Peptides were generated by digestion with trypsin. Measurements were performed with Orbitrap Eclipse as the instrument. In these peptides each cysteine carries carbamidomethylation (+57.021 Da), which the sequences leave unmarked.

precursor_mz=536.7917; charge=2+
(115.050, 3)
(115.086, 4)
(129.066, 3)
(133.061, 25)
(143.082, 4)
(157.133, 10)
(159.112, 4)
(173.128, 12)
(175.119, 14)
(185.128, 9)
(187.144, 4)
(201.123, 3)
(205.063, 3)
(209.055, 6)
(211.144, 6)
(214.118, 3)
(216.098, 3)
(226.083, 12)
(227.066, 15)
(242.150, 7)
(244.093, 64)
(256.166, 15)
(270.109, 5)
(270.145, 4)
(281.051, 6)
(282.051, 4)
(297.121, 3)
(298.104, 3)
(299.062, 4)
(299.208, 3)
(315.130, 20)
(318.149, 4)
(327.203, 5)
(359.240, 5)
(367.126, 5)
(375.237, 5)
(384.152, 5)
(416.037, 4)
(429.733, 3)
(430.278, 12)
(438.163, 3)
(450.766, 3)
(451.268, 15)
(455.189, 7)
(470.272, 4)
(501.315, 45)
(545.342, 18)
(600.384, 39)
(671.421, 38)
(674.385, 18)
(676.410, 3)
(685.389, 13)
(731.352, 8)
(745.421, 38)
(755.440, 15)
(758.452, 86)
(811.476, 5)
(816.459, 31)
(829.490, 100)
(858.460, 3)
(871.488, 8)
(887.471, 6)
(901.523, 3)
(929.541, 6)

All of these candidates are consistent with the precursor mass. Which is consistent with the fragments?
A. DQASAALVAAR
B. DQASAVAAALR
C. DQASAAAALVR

B. Matches among the b and y ions: 7 for A, 10 for B and 7 for C.

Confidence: high, 99%
Peak identities:
175.12	y1
359.24	y3
430.28	y4
501.32	y5
600.38	y6
671.42	y7
758.45	y8
829.49	y9
244.09	b2
315.13	b3
811.48	y9-H2O
470.27	y10-H2O^2
226.08	b2-H2O
227.07	b2-NH3
297.12	b3-H2O
298.10	b3-NH3
384.15	b4-H2O
455.19	b5-H2O
216.10	a2
157.13	internal-AL-CO
185.13	internal-AL
214.12	internal-AAA
242.15	internal-AVA
Probable co-eluting peptide: AALAAEGITVR/2 at m/z 536.31, with b2 143.08, b3 256.17, b4 327.20, y3 375.24, y5 545.34, y6 674.39, y7 745.42, y8 816.46, y9 929.54